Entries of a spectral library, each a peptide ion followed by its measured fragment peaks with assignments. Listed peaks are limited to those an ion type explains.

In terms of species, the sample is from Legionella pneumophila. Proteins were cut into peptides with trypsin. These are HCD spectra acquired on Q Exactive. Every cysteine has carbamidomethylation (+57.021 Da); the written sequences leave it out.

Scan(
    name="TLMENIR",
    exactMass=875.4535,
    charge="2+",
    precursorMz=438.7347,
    msms=[(104.053,4,"imm. M"),(175.119,6,"y1"),(187.144,100,"a2"),(197.128,2,"b2-H2O"),(215.139,18,"b2"),(228.134,1,"int(NI)"),(233.095,1,"int(ME-CO)"),(261.090,2,"int(ME)"),(271.176,1,"y2-NH3"),(288.203,2,"y2"),(375.133,3,"int(MEN)"),(385.219,2,"y3-NH3"),(402.246,9,"y3"),(513.278,2,"y4-H2O"),(531.288,22,"y4"),(644.319,1,"y5-H2O"),(645.301,2,"y5-NH3"),(662.329,98,"y5"),(775.413,4,"y6")]
)
Certainty: 99%

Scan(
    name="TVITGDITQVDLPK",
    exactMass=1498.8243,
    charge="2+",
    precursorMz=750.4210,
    msms=[(101.071,5,"imm. Q"),(129.102,6,"y1-H2O"),(147.113,4,"y1"),(173.128,84,"a2"),(187.144,13,"int(IT-CO)"),(197.128,3,"int(IT-H2O)"),(201.123,100,"b2"),(215.139,20,"int(IT)"),(226.155,4,"y2-H2O"),(228.134,2,"int(QV)"),(230.113,3,"int(TQ)"),(244.166,27,"y2"),(274.103,5,"int(TGD)"),(314.207,13,"b3"),(343.161,2,"int(QVD)"),(357.249,11,"y3"),(387.187,11,"int(ITGD)"),(397.244,2,"b4-H2O"),(415.255,6,"b4"),(444.209,4,"int(TQVD)"),(456.246,2,"int(QVDL)"),(472.276,12,"b5"),(569.293,3,"b6-H2O"),(571.345,8,"y5"),(587.302,4,"b6"),(641.356,2,"y12-H2O++"),(682.378,3,"b7-H2O"),(699.403,6,"y6"),(800.451,25,"y7"),(913.536,10,"y8"),(1028.562,9,"b10"),(1085.584,38,"y10"),(1186.632,47,"y11"),(1299.715,21,"y12")]
)
Certainty: 99%

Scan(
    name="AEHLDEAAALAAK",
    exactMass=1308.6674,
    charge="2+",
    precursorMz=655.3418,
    msms=[(110.072,63,"imm. H"),(129.102,31,"y1-H2O"),(130.086,15,"y1-NH3"),(147.113,37,"y1"),(157.134,3,"int(AL-CO)"),(173.092,9,"a2"),(185.129,5,"int(AL)"),(200.139,6,"y2-H2O"),(201.087,6,"b2"),(218.150,35,"y2"),(223.155,15,"int(HL-CO)"),(249.098,4,"int(EH-H2O)"),(251.150,26,"int(HL)"),(256.165,4,"int(AAL)"),(267.108,8,"int(EH)"),(289.187,40,"y3"),(320.135,20,"b3-H2O"),(338.146,92,"b3"),(366.177,7,"int(HLD)"),(387.151,3,"int(DEAA)"),(402.271,17,"y4"),(423.235,11,"a4"),(451.230,21,"b4"),(454.710,8,"b9++"),(473.308,9,"y5"),(495.219,4,"int(EHLD)"),(511.251,8,"b10++"),(544.345,12,"y6"),(555.301,100,"y11++"),(566.256,19,"b5"),(615.382,16,"y7"),(619.824,7,"y12++"),(646.337,4,"precursor-H2O++"),(695.300,11,"b6"),(744.425,21,"y8"),(766.336,15,"b7"),(837.374,24,"b8"),(859.452,74,"y9"),(908.411,43,"b9"),(972.536,66,"y10"),(1021.495,16,"b10"),(1092.532,10,"b11"),(1109.595,9,"y11"),(1163.569,5,"b12")]
)
Certainty: 99%